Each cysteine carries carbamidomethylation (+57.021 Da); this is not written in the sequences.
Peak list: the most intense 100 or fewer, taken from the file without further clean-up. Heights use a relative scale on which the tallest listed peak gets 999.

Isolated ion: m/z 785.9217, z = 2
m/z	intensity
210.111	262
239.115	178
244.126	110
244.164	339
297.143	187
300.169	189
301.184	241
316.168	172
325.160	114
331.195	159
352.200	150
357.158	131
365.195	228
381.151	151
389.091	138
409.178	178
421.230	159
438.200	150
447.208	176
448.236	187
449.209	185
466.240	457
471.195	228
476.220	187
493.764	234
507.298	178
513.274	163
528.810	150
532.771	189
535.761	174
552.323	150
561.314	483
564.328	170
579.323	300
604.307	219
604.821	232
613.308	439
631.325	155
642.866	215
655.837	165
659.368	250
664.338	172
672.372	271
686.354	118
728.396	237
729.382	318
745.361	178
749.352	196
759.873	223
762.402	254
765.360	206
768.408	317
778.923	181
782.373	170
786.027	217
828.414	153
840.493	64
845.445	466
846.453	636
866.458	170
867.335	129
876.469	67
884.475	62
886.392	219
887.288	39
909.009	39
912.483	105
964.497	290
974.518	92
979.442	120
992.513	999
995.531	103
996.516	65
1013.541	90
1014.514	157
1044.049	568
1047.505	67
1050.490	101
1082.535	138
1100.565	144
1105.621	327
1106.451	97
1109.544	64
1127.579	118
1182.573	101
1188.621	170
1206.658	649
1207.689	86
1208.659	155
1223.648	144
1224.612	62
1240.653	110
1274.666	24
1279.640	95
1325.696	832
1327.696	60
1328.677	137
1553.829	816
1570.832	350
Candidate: INHTIFWTNLSPK, 0.99
PTMs: none | Formula: C74H111N19O19 | Precursor error: -1.0 ppm | Matched intensity: 39% | Backbone bonds with an ion: 11 of 12 | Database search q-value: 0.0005 | Organism: Mus musculus | Neutral mass: 1569.829 Da | Specificity: one end was not made by the enzyme
Explained peaks: 244.164 y2+, 331.195 y3+, 659.368 y6+, 845.445 y7+, 992.513 y8+, 1105.621 y9+, 1206.658 y10+, 672.372 y11++, 729.382 y12++, 365.195 b3+, 466.240 b4+, 579.323 b5+, 912.483 b7+, 1013.541 b8+, 1127.579 b9+, 1240.653 b10+, 1327.696 b11+, 664.338 b11++, 828.414 y7-NH3+, 974.518 y8-H2O+, 1188.621 y10-H2O+, 1325.696 y11-H2O+, 448.236 b4-H2O+, 449.209 b4-NH3+, 561.314 b5-H2O+, 1109.544 b9-H2O+, 655.837 b11-NH3++, 884.475 a7+, 1570.832 precursor+, 352.200 int. HTI

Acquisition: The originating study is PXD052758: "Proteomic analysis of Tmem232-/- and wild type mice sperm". Taxonomy: Mus musculus. The sample: material: sperm from caudal epididymis; time: 8 weeks old; multiplexed genotypes: Tmem232 knockout and wild type. The peptides result from digestion with trypsin. MS used: timsTOF Pro. Fragments with a clear isotope pattern were recalculated as singly charged ions.